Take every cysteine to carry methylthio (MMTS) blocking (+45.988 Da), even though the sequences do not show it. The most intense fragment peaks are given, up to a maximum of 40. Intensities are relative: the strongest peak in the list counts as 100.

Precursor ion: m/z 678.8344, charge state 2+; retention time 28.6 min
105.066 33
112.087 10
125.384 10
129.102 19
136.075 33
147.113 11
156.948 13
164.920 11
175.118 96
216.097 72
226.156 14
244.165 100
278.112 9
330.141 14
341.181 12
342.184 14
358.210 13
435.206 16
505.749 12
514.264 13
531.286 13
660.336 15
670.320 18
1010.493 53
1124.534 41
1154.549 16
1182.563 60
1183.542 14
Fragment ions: y1 (175.118) | y4 (531.286) | y5 (660.336) | y8^2+ (514.264) | b2 (216.097) | b3 (330.141) | b10 (1182.563) | y8-NH3 (1010.493) | y8-NH3^2+ (505.749) | y9-NH3 (1124.534) | a10 (1154.549) | precursor-NH3^2+ (670.320) | R-NH3 immonium (112.087)
Plausible peptides:
#1 SQNPNRENLER: high, 99%
Modified residues: none
Share of listed intensity explained: 57%
Bond coverage: 5 of 10
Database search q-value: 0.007
Precursor neutral mass: 1355.654 Da
Order not shown by the fragments: S1-Q2, P4-R6, N8-E10

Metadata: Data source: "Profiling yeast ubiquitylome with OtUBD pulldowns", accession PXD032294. The sample is from Saccharomyces cerevisiae. Recorded for this sample: material: whole cell lysate, affinity pulldown eluate; medium: YPD; time: mid-exponential phase. The protease here was trypsin. The instrument in this experiment was Q Exactive.